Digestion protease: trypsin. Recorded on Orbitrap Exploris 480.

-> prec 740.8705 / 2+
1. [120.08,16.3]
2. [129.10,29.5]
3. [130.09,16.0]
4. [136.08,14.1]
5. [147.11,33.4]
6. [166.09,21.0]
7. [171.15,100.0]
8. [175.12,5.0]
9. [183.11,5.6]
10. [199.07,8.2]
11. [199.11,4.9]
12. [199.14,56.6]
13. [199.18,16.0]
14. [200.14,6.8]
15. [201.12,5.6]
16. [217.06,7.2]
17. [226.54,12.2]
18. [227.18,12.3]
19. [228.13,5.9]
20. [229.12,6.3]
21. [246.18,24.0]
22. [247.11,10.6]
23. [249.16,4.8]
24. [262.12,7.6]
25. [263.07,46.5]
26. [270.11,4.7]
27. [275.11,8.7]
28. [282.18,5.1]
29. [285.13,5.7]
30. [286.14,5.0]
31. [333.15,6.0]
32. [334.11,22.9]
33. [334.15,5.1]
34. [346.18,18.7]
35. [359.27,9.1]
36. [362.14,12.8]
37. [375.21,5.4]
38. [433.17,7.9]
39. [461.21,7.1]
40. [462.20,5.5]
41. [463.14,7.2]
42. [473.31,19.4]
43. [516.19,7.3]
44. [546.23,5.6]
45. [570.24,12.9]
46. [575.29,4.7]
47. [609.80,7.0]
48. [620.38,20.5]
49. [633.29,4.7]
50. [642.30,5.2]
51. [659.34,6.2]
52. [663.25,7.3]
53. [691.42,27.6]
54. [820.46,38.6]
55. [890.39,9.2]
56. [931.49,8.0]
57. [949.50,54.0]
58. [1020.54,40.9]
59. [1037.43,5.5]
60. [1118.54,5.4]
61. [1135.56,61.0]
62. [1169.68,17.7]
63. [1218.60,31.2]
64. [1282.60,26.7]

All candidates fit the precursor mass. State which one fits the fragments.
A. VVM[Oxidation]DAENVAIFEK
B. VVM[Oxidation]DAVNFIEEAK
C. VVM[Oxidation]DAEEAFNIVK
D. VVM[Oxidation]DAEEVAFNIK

C = VVM[Oxidation]DAEEAFNIVK.

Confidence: firm
Explained peaks:
147.11  y1+
246.18  y2+
359.27  y3+
473.31  y4+
620.38  y5+
691.42  y6+
820.46  y7+
949.50  y8+
1020.54  y9+
1135.56  y10+
1282.60  y11+
199.14  b2+
346.18  b3+
129.10  y1-H2O+
130.09  y1-NH3+
931.49  y8-H2O+
1118.54  y10-NH3+
1218.60  y11-CH4SO+
633.29  y11-NH3++
282.18  b3-CH4SO+
171.15  a2+
228.13  internal NI
247.11  internal VM[Oxidation]
262.12  internal FN
263.07  internal M[Oxidation]D
333.15  internal AFN
334.11  internal M[Oxidation]DA
362.14  internal VM[Oxidation]D
375.21  internal FNI
433.17  internal VM[Oxidation]DA
462.20  internal EAFN
120.08  imm(F)